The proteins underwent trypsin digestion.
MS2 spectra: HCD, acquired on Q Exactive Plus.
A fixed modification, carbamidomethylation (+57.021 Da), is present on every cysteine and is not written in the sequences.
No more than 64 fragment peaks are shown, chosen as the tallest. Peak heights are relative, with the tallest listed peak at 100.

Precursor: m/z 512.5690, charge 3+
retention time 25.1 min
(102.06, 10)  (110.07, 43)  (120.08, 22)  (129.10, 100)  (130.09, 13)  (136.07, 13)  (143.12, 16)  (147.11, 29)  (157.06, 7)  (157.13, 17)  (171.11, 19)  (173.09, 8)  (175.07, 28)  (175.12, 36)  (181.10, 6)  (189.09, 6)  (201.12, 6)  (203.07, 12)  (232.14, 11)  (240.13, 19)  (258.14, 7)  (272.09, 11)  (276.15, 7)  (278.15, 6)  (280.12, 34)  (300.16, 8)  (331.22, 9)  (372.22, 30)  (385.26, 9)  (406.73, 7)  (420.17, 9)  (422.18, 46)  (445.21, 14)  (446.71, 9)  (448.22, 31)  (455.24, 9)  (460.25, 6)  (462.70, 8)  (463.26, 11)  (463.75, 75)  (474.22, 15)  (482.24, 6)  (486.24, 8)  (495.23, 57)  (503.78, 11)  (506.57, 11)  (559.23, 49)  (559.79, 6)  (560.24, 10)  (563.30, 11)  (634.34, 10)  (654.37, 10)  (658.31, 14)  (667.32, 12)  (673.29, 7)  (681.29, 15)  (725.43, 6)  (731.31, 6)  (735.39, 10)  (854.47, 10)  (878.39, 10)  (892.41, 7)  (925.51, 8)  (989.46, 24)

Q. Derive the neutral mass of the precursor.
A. In daltons, 1534.685, from (m/z − 1.00728) × 3.

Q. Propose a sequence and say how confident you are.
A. DSSEKPSFVHSCR (near certain, 99%)

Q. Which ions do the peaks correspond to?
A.
495.23 → y8++
422.18 → y3
110.07 → imm(H)
175.12 → y1
280.12 → y4++
175.07 → a2
989.46 → y8
120.08 → imm(F)
240.13 → internal-EK-H2O
681.29 → b12++
445.21 → y11+++
658.31 → y5
203.07 → b2
667.32 → y11++
272.09 → b3-H2O
878.39 → b8
102.06 → imm(E)
446.71 → y7++
892.41 → y7
258.14 → internal-EK
460.25 → internal-KPSF
731.31 → b7